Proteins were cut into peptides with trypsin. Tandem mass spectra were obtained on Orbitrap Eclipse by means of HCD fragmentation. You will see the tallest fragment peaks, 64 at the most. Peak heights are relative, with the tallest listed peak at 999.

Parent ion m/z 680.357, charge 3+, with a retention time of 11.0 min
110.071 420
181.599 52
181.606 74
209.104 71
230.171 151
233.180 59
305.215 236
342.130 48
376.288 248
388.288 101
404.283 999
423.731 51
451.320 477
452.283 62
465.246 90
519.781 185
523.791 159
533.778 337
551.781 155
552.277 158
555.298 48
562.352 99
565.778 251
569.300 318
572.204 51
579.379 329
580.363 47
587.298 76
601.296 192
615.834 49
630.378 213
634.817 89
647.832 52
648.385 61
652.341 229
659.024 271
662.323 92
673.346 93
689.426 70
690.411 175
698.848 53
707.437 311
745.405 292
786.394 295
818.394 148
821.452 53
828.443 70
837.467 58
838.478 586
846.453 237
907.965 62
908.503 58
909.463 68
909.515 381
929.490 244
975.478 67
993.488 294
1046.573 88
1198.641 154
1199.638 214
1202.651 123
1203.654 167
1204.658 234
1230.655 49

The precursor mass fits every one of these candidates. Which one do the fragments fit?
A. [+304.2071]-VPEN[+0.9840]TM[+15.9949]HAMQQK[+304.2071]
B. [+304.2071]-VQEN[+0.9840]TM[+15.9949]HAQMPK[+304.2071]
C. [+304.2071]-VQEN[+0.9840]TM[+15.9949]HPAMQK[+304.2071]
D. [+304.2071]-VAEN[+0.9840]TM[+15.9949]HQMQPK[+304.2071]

A - [+304.2071]-VPEN[+0.9840]TM[+15.9949]HAMQQK[+304.2071]. Matched b and y ions stand at 16 for A, 3 for B, 4 for C and 3 for D.

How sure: 99%
Peak identities:
451.320	y_1
579.379	y_2
707.437	y_3
838.478	y_4
909.515	y_5
1046.573	y_6
523.791	y_6(2+)
647.832	y_8(2+)
818.394	y_11(2+)
404.283	b_1
630.378	b_3
745.405	b_4
846.453	b_5
993.488	b_6
565.778	b_7(2+)
601.296	b_8(2+)
562.352	y_2-NH3
689.426	y_3-H2O
690.411	y_3-NH3
821.452	y_4-NH3
1230.655	y_8-CH4SO
615.834	y_8-CH4SO(2+)
786.394	y_11-CH4SO(2+)
828.443	b_5-H2O
929.490	b_6-CH4SO
975.478	b_6-H2O
376.288	a_1
659.024	p-CH4SO(3+)
209.104	HA internal
342.130	PEN[+0.9840] internal
110.071	H immonium
305.215	cleaved tag